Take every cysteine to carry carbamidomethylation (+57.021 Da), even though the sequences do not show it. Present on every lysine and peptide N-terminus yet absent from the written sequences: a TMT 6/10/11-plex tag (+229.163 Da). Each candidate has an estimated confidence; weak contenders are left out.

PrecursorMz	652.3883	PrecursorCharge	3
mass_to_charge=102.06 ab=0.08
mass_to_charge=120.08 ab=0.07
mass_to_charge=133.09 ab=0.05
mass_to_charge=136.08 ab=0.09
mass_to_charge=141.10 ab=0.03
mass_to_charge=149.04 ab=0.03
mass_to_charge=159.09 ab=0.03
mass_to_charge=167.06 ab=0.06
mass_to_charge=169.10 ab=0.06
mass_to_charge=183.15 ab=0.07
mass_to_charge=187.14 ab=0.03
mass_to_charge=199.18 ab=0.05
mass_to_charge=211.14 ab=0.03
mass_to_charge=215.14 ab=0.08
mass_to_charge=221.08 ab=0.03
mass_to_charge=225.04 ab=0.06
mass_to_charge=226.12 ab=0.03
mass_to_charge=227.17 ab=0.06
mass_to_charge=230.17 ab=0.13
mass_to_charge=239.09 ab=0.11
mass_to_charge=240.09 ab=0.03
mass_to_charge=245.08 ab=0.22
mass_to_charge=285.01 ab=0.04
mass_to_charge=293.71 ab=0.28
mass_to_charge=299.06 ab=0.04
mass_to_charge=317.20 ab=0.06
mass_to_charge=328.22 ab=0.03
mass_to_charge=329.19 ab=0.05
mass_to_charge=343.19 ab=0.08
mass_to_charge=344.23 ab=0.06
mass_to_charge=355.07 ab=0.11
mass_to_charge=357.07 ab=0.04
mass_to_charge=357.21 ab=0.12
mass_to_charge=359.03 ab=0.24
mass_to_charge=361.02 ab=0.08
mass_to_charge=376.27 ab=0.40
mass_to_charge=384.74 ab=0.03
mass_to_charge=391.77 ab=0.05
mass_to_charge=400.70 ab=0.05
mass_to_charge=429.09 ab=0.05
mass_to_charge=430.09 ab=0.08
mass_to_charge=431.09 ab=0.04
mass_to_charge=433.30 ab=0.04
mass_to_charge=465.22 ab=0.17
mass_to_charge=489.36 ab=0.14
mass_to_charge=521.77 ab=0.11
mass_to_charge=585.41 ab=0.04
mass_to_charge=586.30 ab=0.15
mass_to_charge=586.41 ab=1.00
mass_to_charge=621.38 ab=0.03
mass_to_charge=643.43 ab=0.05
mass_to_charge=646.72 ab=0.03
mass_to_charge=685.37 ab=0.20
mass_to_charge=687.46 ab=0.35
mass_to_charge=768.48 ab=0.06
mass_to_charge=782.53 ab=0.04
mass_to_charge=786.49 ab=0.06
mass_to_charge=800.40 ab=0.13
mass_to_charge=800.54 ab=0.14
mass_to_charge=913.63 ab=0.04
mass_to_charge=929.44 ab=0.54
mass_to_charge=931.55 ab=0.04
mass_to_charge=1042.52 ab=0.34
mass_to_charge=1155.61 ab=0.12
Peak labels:
y1 +K	376.27
y2 +I	489.36
y3 +P	586.41
y3(2+)	293.71
y4 +T	687.46
y4(2+)	344.23
y5 +L	800.54
y6 +I	913.63
b1 +S	317.20
b4 +PGN[+0.9840]	586.30
b5 +V	685.37
b6 +D	800.40
b7 +E	929.44
b8 +I	1042.52
b9 +I	1155.61
y5-18	782.53
y5-18(2+)	391.77
int. PI-28	183.15
int. LT-28	187.14
int. II-28	199.18
int. PI	211.14
int. LT	215.14
int. II	227.17
int. DE	245.08
int. ILT	328.22
Imm-E	102.06
whole tag	230.17
Best hit: SPGN[+0.9840]VDEIILTPIK (95%)
Calculated monoisotopic mass: 1954.1392 Da; Precursor mass error: +2.0 ppm; Matched intensity: 67%; Cleavages seen: 11 of 13; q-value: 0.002; Protein: ABC transporter substrate-binding protein (DQK91_19555, A0A6P1ZEQ2); Position in protein: 215-228

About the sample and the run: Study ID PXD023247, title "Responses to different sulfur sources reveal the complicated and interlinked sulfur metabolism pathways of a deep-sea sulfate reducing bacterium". The biological material was derived from Oceanidesulfovibrio marinus. Sample conditions: run type: fraction series; strain: CS1; material: cells. Digestion of the proteins employed trypsin. Acquired on Q Exactive Plus with HCD.